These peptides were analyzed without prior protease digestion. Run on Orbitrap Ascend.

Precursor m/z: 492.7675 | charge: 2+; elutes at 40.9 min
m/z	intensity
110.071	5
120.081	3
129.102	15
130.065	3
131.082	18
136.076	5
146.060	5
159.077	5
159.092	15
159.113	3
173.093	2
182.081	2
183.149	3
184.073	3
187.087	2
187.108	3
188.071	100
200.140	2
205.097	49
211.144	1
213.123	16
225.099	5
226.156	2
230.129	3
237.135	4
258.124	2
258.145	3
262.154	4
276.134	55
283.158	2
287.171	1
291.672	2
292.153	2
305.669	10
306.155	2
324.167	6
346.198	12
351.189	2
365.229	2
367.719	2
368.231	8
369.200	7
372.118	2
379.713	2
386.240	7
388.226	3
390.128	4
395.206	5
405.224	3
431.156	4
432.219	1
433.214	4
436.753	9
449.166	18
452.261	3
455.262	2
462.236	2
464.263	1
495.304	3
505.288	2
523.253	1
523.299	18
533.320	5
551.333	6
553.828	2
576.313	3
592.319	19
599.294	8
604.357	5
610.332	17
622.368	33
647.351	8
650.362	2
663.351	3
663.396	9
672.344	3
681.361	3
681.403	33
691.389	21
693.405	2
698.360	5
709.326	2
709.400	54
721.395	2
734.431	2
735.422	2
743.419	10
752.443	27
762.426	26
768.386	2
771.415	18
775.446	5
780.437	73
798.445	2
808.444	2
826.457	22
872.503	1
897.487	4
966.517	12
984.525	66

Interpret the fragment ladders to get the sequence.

The precursor, m/z 492.7675 with charge state 2+, has neutral mass 983.520 Da.

From a start of water plus a proton (19.018), the y ions read from the C-terminal end:
y1 205.097: +186.079 = W
y2 276.134: +71.037 = A
y4 462.236: +186.102 = a gap that fits S + V (order open)
y5 599.294: +137.058 = H
y6 698.360: +99.066 = V
y7 826.457: +128.097 = K
y8 897.487: +71.030 = A
From the last y ion up to MH+: 87.04 = S

b series, N-terminal end first, starting from the mass of a proton (1.007):
b2 159.077: +158.070 = a gap that fits A + S, or G + T (order open)
b3 287.171: +128.094 = K
b4 386.240: +99.069 = V
b5 523.299: +137.059 = H
b6 610.332: +87.033 = S
b7 709.400: +99.068 = V
b8 780.437: +71.037 = A
MH+ less water exceeds the last b ion by 186.08, corresponding to W

The peptide SAKVHSVAW is the match, with a theoretical mass of 983.519 Da.

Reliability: 0.99
Annotated peaks:
imm. H 110.071
a2 131.082
b2 159.077
imm. W 159.092
y1-18 187.087
internal AK 200.140
y1 205.097
internal HS 225.099
internal VH 237.135
y2-18 258.124
internal SVA 258.145
b5^2+ 262.154
y2 276.134
b3 287.171
b6^2+ 305.669
internal VHS-18 306.155
internal VHS 324.167
b7-18^2+ 346.198
internal KVH 365.229
b4-18 368.231
b4 386.240
internal HSVA 395.206
internal KVHS 452.261
y4 462.236
a5 495.304
b5-18 505.288
b5 523.299
b6-18 592.319
y5 599.294
b6 610.332
a7 681.403
b7-18 691.389
y6 698.360
b7 709.400
a8 752.443
b8-18 762.426
b8 780.437
y7-18 808.444
y7 826.457
y8 897.487
prec 984.525
Probable co-eluting peptide: LPKAGKFGPA [z=2] - y2 187.108, b2 211.144, y6 576.313, y7 647.351, y8 775.446, y9 872.503